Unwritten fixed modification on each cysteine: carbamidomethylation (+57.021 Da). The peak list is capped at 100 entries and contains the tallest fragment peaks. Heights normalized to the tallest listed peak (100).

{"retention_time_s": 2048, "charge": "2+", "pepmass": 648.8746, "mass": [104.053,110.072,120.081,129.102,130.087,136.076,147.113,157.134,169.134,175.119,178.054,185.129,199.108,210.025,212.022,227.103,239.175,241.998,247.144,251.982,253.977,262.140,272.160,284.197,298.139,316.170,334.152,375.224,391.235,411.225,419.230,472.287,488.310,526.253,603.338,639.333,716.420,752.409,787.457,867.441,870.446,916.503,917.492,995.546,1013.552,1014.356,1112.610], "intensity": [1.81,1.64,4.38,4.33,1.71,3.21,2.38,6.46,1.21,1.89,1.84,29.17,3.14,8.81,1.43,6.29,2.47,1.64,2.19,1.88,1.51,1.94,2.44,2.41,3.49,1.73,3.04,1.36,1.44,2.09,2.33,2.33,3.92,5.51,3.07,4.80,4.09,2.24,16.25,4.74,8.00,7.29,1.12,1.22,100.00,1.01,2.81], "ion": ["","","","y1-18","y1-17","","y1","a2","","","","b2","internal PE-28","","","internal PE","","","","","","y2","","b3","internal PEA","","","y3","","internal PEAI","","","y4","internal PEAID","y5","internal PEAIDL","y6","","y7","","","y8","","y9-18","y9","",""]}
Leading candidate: LAVPEAIDLLDK
Probability correct: 0.99
Calculated monoisotopic mass: 1295.7337 Da
Precursor mass error: +0.8 ppm
Intensity explained: 75%
Bond coverage: 10 of 11
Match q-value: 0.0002
Protein's organism: Acanthamoeba castellanii
Observed mass: 1295.735 Da

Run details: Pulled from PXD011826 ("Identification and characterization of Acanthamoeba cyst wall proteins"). The sample material stems from Acanthamoeba castellanii str. Neff. Cysts bead-beaten, cyst walls purified on Percoll gradient and membrane filtration, reduced, alkylated, trypsin or chymotrypsin digestion; C18 nanoUPLC, 2-40% ACN gradient 40 or 90 min, Q Exactive or Q Exactive HF, data-dependent. Sample details: strain: Neff; material: purified mature cyst walls. Protein cleavage by trypsin.